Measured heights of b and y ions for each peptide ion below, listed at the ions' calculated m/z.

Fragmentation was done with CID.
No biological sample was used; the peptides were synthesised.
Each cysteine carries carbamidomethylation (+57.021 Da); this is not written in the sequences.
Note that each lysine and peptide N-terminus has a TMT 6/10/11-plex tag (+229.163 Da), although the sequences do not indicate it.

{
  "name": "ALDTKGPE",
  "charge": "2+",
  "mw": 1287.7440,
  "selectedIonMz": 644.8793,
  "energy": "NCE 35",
  "data": [[245.113,1,"y2"],[301.207,16,"b1"],[302.135,2,"y3"],[414.291,11,"b2"],[494.779,40,"y7^2+"],[522.826,22,"b6^2+"],[529.318,100,"b3"],[571.353,12,"b7^2+"],[630.366,19,"b4"],[659.393,8,"y4"],[760.440,91,"y5"],[875.467,15,"y6"],[988.551,17,"y7"],[1044.645,2,"b6"]]
}

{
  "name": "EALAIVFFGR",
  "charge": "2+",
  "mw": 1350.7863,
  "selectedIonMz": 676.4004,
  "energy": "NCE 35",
  "data": [[232.140,2,"y2"],[359.213,38,"b1"],[379.209,8,"y3"],[430.250,40,"b2"],[526.277,19,"y4"],[543.334,45,"b3"],[614.371,68,"b4"],[625.346,26,"y5"],[727.455,97,"b5"],[738.430,30,"y6"],[809.467,61,"y7"],[826.524,100,"b6"],[922.551,44,"y8"],[973.592,45,"b7"],[993.588,79,"y9"],[1120.660,10,"b8"],[1177.682,13,"b9"]]
}

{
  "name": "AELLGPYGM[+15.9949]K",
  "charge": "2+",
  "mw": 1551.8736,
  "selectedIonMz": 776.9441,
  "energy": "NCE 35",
  "data": [[301.207,14,"b1"],[376.276,11,"y1"],[430.250,43,"b2"],[505.781,3,"y7^2+"],[523.311,8,"y2"],[543.334,68,"b3"],[562.323,5,"y8^2+"],[580.333,19,"y3"],[656.418,100,"b4"],[713.440,54,"b5"],[743.396,11,"y4"],[810.492,3,"b6"],[840.449,27,"y5"],[897.470,70,"y6"],[973.556,11,"b7"],[1010.554,35,"y7"],[1030.577,11,"b8"],[1123.638,19,"y8"],[1177.612,8,"b9"],[1252.681,11,"y9"]]
}

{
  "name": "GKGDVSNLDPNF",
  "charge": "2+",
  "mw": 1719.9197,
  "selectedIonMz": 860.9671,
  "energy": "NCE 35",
  "data": [[377.182,3,"y3"],[558.824,3,"b7^2+"],[615.366,4,"b8^2+"],[672.880,100,"b9^2+"],[721.406,2,"b10^2+"],[778.428,8,"b11^2+"],[816.498,6,"b4"],[915.566,1,"b5"],[1116.641,1,"b7"],[1229.725,2,"b8"],[1344.752,10,"b9"]]
}

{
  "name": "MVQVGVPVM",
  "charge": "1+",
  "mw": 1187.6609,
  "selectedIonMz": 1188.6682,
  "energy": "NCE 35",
  "data": [[361.211,2,"b1"],[460.279,4,"b2"],[588.338,11,"b3"],[687.406,14,"b4"],[744.428,36,"b5"],[843.496,100,"b6"],[940.549,1,"b7"],[1039.617,19,"b8"]]
}

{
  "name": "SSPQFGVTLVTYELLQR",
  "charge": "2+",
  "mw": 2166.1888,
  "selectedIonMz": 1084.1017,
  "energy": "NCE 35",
  "data": [[303.178,1,"y2"],[317.202,12,"b1"],[404.234,35,"b2"],[416.262,8,"y3"],[501.287,4,"b3"],[511.287,3,"y8^2+"],[529.346,31,"y4"],[629.346,48,"b4"],[658.388,26,"y5"],[696.398,2,"y12^2+"],[769.932,3,"y13^2+"],[776.414,54,"b5"],[821.452,23,"y6"],[833.435,42,"b6"],[833.962,18,"y14^2+"],[882.488,18,"y15^2+"],[922.499,100,"y7"],[926.004,6,"y16^2+"],[932.504,59,"b7"],[1021.568,42,"y8"],[1033.552,39,"b8"],[1134.652,46,"y9"],[1146.636,27,"b9"],[1235.699,93,"y10"],[1245.704,78,"b10"],[1334.768,16,"y11"],[1346.752,36,"b11"],[1391.789,87,"y12"],[1509.815,6,"b12"],[1538.858,36,"y13"],[1638.858,32,"b13"],[1666.916,7,"y14"],[1751.942,12,"b14"],[1763.969,76,"y15"],[1851.001,22,"y16"],[1865.026,6,"b15"],[1993.084,11,"b16"]]
}

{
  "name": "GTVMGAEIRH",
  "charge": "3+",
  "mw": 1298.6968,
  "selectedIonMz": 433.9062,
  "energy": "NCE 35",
  "data": [[156.077,13,"y1"],[213.135,5,"y3^2+"],[277.656,5,"y4^2+"],[312.178,11,"y2"],[313.174,18,"y5^2+"],[341.685,39,"y6^2+"],[388.239,5,"b2"],[407.205,27,"y7^2+"],[425.262,27,"y3"],[487.308,69,"b3"],[554.305,35,"y4"],[572.821,100,"b9^2+"],[618.348,21,"b4"],[625.342,10,"y5"],[675.370,30,"b5"],[682.363,39,"y6"],[746.407,10,"b6"],[813.404,2,"y7"],[875.449,7,"b7"]]
}